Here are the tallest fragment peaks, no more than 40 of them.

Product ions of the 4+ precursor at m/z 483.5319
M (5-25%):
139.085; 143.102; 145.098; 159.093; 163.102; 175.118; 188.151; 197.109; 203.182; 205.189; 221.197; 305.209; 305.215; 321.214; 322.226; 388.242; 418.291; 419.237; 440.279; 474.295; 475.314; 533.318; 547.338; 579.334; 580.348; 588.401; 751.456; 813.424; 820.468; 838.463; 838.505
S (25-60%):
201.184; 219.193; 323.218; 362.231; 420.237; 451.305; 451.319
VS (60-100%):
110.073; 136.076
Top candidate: [iTRAQ8plex]-GLIYSHVTAAYK[iTRAQ8plex] (high, 99%)
Monoisotopic mass: 1930.1138 Da
Protein match: superoxide dismutase (CYGB, A0ABI7YZ98)
Residues: 156-167
Stretches of unproven order: H6-Y11
Marked peaks: Imm-H at 110.073, Imm-Y at 136.076, intact tag at 305.209, b1 at 362.231, y1 at 451.319, b2 at 475.314, b8-H2O++ at 579.334, b3 at 588.401, b4 at 751.456, b5-H2O at 820.468, b5 at 838.505

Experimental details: Source organism: Felis catus. Recorded for this sample: time: 7 days post-infection. The peptides come from proteins digested with trypsin. Source instrument: TripleTOF 5600.